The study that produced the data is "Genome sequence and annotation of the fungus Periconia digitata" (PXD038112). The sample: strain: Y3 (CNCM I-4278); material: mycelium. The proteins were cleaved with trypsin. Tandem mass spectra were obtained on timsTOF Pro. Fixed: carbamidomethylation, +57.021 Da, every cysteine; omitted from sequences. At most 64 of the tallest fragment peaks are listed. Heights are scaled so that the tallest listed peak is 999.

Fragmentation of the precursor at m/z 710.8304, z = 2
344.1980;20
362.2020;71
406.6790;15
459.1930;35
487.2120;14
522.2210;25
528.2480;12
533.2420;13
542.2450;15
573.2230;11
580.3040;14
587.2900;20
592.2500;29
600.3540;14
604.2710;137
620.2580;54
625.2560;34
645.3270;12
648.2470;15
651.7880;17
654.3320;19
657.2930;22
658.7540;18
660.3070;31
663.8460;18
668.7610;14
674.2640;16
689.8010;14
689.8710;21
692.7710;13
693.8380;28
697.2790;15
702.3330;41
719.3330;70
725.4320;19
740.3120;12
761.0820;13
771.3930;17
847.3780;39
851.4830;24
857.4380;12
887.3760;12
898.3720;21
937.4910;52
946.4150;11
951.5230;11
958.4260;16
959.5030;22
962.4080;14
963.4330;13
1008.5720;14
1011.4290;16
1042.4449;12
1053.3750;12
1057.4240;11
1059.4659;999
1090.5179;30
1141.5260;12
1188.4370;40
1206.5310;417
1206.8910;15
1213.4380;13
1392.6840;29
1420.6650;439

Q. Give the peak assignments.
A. 620.2580 is y(5) | 719.3330 is y(6) | 847.3780 is y(7) | 962.4080 is y(8) | 1059.4659 is y(9) | 1206.5310 is y(10) | 660.3070 is y(11)++ | 362.2020 is b(3) | 702.3330 is b(6) | 1042.4449 is y(9)-NH3 | 651.7880 is y(11)-NH3++ | 344.1980 is b(3)-H2O | 1420.6650 is prec

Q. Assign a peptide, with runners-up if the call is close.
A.
1. TLFPDQVNTDDR	almost certain, 99%

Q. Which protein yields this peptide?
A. Myosin-1 (PDIGIT_LOCUS4519, A0A9W4XK58), residues 563 to 574.